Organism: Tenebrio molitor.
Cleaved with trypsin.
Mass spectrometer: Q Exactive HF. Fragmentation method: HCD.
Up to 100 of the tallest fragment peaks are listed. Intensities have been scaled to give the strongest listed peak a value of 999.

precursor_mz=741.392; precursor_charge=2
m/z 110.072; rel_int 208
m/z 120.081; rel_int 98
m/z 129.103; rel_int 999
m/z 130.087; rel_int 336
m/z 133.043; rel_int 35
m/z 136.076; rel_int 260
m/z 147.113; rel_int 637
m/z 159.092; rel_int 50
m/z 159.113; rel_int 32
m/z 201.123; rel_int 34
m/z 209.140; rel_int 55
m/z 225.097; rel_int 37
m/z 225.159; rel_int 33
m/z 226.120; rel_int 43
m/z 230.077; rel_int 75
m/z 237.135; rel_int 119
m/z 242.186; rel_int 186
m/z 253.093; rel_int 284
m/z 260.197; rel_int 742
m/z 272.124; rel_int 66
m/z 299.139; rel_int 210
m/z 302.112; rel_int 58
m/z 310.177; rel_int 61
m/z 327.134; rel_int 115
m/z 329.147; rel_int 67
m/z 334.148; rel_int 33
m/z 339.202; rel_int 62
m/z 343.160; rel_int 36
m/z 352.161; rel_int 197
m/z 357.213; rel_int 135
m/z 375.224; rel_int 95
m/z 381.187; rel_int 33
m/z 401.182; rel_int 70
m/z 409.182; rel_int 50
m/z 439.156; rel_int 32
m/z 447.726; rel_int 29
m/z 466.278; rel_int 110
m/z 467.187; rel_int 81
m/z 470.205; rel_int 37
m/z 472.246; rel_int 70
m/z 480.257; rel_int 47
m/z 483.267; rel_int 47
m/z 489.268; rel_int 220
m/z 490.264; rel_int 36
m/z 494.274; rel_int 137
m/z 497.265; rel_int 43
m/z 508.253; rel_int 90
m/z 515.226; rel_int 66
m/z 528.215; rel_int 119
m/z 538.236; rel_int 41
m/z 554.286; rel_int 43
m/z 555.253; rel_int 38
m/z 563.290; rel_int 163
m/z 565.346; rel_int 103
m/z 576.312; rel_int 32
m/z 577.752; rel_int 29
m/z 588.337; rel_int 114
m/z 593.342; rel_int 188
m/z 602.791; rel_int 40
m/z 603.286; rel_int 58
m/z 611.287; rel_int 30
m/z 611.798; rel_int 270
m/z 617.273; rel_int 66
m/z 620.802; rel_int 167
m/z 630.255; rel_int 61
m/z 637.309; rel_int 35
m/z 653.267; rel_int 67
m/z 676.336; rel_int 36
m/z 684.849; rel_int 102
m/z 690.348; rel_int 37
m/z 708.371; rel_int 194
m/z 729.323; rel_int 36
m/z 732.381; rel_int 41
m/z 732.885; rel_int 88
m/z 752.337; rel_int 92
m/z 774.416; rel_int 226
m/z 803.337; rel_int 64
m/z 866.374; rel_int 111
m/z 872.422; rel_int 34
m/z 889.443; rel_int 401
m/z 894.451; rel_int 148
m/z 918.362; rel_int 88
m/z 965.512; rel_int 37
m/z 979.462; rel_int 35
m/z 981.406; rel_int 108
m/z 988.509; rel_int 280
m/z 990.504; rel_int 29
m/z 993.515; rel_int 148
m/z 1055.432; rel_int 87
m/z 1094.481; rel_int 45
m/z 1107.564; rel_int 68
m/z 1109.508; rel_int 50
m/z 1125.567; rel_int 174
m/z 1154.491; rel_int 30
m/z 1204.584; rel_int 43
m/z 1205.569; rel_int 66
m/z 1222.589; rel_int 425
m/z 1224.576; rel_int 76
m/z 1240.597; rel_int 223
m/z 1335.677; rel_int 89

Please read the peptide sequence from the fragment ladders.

Precursor (2+) at m/z 741.392: neutral mass 1480.769 Da.

From a start of water plus a proton (19.018), the y ions read from the C-terminal end:
y1 147.113: +128.095 = K
y2 260.197: +113.084 = L/I
y3 375.224: +115.027 = D
y4 489.268: +114.044 = N
y5 588.337: +99.069 = V
y6 774.416: +186.079 = W
y7 889.443: +115.027 = D
y8 988.509: +99.066 = V
y9 1125.567: +137.058 = H
y10 1240.597: +115.030 = D
Delta (MH+ - last y): 241.18 = tentatively K + L/I, order unknown

For the b series, read from the N-terminus and start from a proton (1.007):
b2 242.186: +241.179 = tentatively K + L/I, order unknown
b3 357.213: +115.027 = D
b4 494.274: +137.061 = H
b5 593.342: +99.068 = V
b6 708.371: +115.029 = D
b7 894.451: +186.080 = W
b8 993.515: +99.064 = V
b9 1107.564: +114.049 = N
b10 1222.589: +115.025 = D
b11 1335.677: +113.088 = L/I
Gap between the last b ion and the whole peptide (MH+, less water): 128.09 = K

From these steps alone: [gap 241.179]DHVDWVNDLK. L stands for leucine or isoleucine, which have the same mass.

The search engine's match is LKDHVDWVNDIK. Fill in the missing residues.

241.179: LK, 241.179 by calculation
The whole peptide comes to 1480.767 Da, against 1480.769 measured.

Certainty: 99%
Peak annotations:
* 110.072 = Imm-H
* 129.103 = y1-H2O
* 130.087 = y1-NH3
* 147.113 = y1
* 159.092 = Imm-W
* 209.140 = internal HV-CO
* 225.097 = internal DH-CO
* 225.159 = b2-NH3
* 230.077 = internal ND
* 237.135 = internal HV
* 242.186 = b2
* 253.093 = internal DH
* 260.197 = y2
* 302.112 = internal DW
* 329.147 = internal VND
* 339.202 = b3-H2O
* 343.160 = internal NDI
* 352.161 = internal DHV
* 357.213 = b3
* 375.224 = y3
* 381.187 = internal KDH
* 401.182 = internal VDW
* 447.726 = b7^2
* 466.278 = a4
* 467.187 = internal DHVD
* 472.246 = y4-NH3
* 480.257 = internal KDHV
* 489.268 = y4
* 494.274 = b4
* 497.265 = b8^2
* 515.226 = internal DWVN
* 554.286 = b9^2
* 563.290 = y9^2
* 565.346 = a5
* 576.312 = b5-NH3
* 588.337 = y5
* 593.342 = b5
* 602.791 = b10-H2O^2
* 603.286 = b10-NH3^2
* 611.798 = b10^2
* 620.802 = y10^2
* 676.336 = y11-NH3^2
* 684.849 = y11^2
* 708.371 = b6
* 732.381 = precursor-H2O^2
* 732.885 = precursor-NH3^2
* 774.416 = y6
* 872.422 = y7-NH3
* 889.443 = y7
* 894.451 = b7
* 988.509 = y8
* 993.515 = b8
* 1107.564 = b9
* 1125.567 = y9
* 1204.584 = b10-H2O
* 1205.569 = b10-NH3
* 1222.589 = b10
* 1240.597 = y10
* 1335.677 = b11
Probably co-isolated: YYVHDADFC(+57.02)YK (2+), giving y2 310.177, b2 327.134, y3 470.205, y4 617.273, y6 803.337, y7 918.362, y8 1055.432, y9 1154.491